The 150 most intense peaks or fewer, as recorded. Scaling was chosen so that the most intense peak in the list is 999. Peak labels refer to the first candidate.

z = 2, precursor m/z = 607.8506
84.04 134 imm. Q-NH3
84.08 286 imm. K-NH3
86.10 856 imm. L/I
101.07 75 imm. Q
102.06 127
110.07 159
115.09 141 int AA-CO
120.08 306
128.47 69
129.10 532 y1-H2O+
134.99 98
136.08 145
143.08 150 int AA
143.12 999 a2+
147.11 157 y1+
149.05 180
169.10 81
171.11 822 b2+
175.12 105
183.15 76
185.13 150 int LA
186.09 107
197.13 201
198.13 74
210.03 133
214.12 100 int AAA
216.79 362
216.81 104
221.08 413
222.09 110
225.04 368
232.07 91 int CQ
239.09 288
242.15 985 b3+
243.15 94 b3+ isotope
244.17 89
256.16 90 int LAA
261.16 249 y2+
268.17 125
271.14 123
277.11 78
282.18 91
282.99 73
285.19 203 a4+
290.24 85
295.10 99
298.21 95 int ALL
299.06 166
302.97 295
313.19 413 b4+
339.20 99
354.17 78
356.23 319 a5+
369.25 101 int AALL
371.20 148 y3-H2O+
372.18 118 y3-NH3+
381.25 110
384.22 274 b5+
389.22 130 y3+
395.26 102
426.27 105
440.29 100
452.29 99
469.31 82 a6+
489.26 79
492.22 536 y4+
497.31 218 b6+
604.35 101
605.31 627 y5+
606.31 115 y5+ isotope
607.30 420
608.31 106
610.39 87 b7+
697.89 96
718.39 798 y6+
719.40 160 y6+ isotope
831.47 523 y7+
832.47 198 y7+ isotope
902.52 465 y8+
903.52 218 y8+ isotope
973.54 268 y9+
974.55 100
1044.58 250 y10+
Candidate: GLAAALLLCQNK
Match probability: 0.99
Formula: C53H95N15O15S | Calculated monoisotopic mass: 1213.6853 Da | Error: +1.1 ppm | Matched intensity: 66% | Protein: U4/U6.U5 tri-snRNP-associated protein 1 (SART1, O43290) | Position in protein: 637-648 | Protein's organism: Homo sapiens | Observed mass: 1213.687 Da | Order taken from the database: G1-L2

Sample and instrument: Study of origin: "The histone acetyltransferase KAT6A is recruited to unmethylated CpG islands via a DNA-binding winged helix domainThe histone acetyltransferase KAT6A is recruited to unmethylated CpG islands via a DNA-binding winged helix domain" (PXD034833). Taxonomy: Homo sapiens. Recorded for this sample: strain: HEK293; material: cells; extract: FLAG immunoprecipitation. Cleavage enzyme: trypsin. Data were collected with HCD fragmentation on Q Exactive HF.